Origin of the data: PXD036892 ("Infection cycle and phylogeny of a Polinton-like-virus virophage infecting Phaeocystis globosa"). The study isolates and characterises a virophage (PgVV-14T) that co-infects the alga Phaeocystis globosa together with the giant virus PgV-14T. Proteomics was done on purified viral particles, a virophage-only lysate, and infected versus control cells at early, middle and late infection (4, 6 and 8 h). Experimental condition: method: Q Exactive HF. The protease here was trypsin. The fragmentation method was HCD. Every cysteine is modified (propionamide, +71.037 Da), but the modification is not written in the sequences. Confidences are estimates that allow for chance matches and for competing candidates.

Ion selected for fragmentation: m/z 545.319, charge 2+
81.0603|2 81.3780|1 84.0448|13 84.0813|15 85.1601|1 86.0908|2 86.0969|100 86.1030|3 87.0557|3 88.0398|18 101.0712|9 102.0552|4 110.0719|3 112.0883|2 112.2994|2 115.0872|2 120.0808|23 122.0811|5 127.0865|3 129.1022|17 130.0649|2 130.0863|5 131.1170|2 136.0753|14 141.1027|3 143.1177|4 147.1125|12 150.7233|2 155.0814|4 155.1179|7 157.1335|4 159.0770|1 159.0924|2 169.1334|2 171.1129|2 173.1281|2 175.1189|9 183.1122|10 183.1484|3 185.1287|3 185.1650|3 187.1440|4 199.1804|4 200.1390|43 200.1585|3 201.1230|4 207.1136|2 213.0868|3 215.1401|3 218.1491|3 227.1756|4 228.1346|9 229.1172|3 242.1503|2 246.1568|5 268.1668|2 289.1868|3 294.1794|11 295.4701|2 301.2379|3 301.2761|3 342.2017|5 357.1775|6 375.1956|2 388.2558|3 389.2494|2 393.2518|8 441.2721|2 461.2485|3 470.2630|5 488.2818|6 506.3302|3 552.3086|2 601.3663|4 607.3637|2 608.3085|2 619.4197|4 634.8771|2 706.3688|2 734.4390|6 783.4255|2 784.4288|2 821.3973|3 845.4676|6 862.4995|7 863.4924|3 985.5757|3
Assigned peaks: imm(Q-NH3) (84.0448) | imm(K-NH3) (84.0813) | imm(L/I) (86.0969) | a1 (87.0557) | imm(D) (88.0398) | imm(Q) (101.0712) | imm(F) (120.0808) | y1-H2O (129.1022) | y1-NH3 (130.0863) | y1 (147.1125) | int(LL-CO) (199.1804) | a2 (200.1390) | int(DL-CO) (201.1230) | int(LL) (227.1756) | b2 (228.1346) | int(DL) (229.1172) | int(LQ) (242.1503) | y2 (294.1794) | int(DLL) (342.2017) | int(LQD) (357.1775) | y3 (393.2518) | int(DLLV) (441.2721) | int(LQDL) (470.2630) | y4 (506.3302) | y5 (619.4197) | y6 (734.4390) | y7-NH3 (845.4676) | y7 (862.4995)
Leading candidate: NLQDLLVFK
How sure: 99%
Monoisotopic mass: 1088.6230 Da | Explained intensity: 65% | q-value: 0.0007 | Source protein: Uncharacterized protein (PANT1444_LOCUS17776, A0A7S0HXE8) | Precursor neutral mass: 1088.623 Da | Order taken from the database: N1-L2